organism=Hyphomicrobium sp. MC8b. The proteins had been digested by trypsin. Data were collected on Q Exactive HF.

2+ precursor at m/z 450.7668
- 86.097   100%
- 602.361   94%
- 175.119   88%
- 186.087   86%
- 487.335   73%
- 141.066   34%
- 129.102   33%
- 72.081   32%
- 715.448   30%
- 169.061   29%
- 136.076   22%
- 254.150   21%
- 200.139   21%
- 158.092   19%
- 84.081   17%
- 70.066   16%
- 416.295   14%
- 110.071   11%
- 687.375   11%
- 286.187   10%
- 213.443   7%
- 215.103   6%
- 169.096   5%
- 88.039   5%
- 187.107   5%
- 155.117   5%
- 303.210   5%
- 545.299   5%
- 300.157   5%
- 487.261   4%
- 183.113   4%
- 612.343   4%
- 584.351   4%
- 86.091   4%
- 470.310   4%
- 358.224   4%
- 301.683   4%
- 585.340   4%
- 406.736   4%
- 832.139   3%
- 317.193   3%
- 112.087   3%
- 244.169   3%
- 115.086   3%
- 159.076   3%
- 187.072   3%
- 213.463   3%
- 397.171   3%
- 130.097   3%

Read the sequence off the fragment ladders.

Precursor record: m/z 450.7668 | charge 2+ | neutral mass 899.519 Da.

Reading from the C-terminal end, the y series starts at water plus a proton (19.018):
y1 175.119: +156.101 = R
y2 303.210: +128.091 = K
y3 416.295: +113.085 = L/I
y4 487.335: +71.040 = A
y5 602.361: +115.026 = D
y6 715.448: +113.087 = L/I
From the final y ion to the whole peptide (MH+): 185.08 = a gap, perhaps A + N, or G + Q

So far the sequence reads (185.08 Da)LDALKR, with masses in place of the unread parts. L is written for L/I.

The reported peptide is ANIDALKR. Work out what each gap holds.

AN weighs 185.080, for the gap of 185.08.
Total: 899.519 Da calculated, 899.519 Da from the precursor.

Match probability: 99%
Fragment annotation:
imm. L/I 86.10
y5 602.36
y1 175.12
b2 186.09
y4 487.34
y6 715.45
b2-NH3 169.06
a2 158.09
imm. K-NH3 84.08
y3 416.30
y2-NH3 286.19
imm. D 88.04
y2 303.21
internal-IDA 300.16
y5-H2O 584.35
y4-NH3 470.31
y6++ 358.22
y5++ 301.68
y5-NH3 585.34
y7-NH3++ 406.74
imm. R-NH3 112.09
y4++ 244.17
internal-DA-CO 159.08
internal-DA 187.07
b4-NH3 397.17